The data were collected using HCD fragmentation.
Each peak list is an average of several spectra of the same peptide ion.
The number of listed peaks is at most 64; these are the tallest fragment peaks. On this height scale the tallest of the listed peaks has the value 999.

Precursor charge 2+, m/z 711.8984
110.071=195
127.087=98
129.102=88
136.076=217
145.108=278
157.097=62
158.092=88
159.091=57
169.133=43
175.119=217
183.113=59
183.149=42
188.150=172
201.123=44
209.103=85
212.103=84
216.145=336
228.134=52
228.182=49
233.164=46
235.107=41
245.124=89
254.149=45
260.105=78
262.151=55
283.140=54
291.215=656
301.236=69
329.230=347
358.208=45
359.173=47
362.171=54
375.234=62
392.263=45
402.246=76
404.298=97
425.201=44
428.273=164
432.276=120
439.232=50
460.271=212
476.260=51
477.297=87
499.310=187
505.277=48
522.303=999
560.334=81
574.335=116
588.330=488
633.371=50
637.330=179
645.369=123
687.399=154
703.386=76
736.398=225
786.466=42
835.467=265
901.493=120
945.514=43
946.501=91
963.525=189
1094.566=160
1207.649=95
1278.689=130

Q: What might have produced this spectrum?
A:
- (+144.10)-ALMQVVDFLSR: 99%

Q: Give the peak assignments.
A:
145.108,cleaved tag
158.092,y1-NH3
175.119,y1
183.113,internal-LS-H2O
188.150,a1
201.123,internal-LS
216.145,b1
228.134,internal-QV
245.124,y2-NH3
260.105,internal-MQ
262.151,y2
301.236,a2
329.230,b2
358.208,y3-NH3
359.173,internal-MQV
362.171,internal-VDF
375.234,y3
432.276,a3
460.271,b3
505.277,y4-NH3
522.303,y4
560.334,a4
588.330,b4
637.330,y5
687.399,b5
703.386,parent-NH3²⁺
736.398,y6
786.466,b6
835.467,y7
901.493,b7
945.514,y8-H2O
946.501,y8-NH3
963.525,y8
1094.566,y9
1207.649,y10

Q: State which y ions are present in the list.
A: y1, y2, y3, y4, y5, y6, y7, y8, y9 and y10.